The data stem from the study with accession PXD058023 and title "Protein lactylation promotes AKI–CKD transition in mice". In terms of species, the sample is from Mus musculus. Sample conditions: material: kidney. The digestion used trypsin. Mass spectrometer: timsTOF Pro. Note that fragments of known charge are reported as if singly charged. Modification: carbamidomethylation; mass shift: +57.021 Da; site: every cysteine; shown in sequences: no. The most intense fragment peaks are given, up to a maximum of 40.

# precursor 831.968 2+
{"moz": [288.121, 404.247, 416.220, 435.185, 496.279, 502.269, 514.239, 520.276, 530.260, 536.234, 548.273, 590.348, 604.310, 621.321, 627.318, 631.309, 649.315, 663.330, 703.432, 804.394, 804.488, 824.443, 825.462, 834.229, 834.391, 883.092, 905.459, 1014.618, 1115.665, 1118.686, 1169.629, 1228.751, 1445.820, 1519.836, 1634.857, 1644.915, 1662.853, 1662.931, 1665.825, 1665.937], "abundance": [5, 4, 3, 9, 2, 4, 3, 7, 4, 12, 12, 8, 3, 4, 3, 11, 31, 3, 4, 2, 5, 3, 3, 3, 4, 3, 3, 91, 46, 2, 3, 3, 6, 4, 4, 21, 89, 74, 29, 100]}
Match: FASEITPITISVK(lac)GK
Certainty: leaning, 75%
Next best: FASEITPITISVKGK(lac) - doubtful, 15%
Protein: Acetyl-CoA acetyltransferase, mitochondrial (Acat1, Q8QZT1)
Position in protein: 228-242
Protein's organism: Mus musculus
Precursor neutral mass: 1661.921 Da
Assignments (best match): 1014.618 y9; 1662.931 p; 1115.665 y10; 649.315 b6; 548.273 b5; 631.309 b6-H2O; 435.185 b4; 590.348 y5; 520.276 a5; 804.488 y7; 621.321 a6; 530.260 b5-H2O; 703.432 y6; 404.247 y3; 1228.751 y11